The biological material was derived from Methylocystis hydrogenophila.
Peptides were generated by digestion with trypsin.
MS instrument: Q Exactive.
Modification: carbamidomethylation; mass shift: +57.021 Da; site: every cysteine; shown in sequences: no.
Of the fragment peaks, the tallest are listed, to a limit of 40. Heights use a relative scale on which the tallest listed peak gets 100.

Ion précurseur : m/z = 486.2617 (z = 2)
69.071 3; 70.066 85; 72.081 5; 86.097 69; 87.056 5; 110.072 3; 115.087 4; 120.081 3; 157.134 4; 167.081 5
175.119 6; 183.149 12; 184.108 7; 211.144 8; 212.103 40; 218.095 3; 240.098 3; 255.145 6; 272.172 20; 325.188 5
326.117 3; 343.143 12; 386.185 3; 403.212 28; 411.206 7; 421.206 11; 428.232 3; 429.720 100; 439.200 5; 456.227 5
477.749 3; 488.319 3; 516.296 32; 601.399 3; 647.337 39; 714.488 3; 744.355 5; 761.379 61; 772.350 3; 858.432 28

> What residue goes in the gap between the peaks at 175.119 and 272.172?
The observed gap, 97.053, agrees with the residue mass of proline (P), 97.053.

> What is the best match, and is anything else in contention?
{"IPNMLMPR": 0.99}

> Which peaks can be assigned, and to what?
  429.720 y7++
  70.066 immonium P
  86.097 immonium L/I
  761.379 y6
  212.103 internal PN
  647.337 y5
  516.296 y4
  403.212 y3
  858.432 y7
  272.172 y2
  343.143 internal PNM
  183.149 a2
  421.206 y7-NH3++
  211.144 b2
  184.108 internal PN-CO
  175.119 y1
  255.145 y2-NH3
  744.355 y6-NH3
  325.188 b3
  456.227 b4
  439.200 b4-NH3
  87.056 immonium N
  477.749 precursor-NH3++
  386.185 y3-NH3
  428.232 a4

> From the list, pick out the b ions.
b2, b3 and b4.

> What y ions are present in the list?
y1, y2, y3, y4, y5, y6 and y7.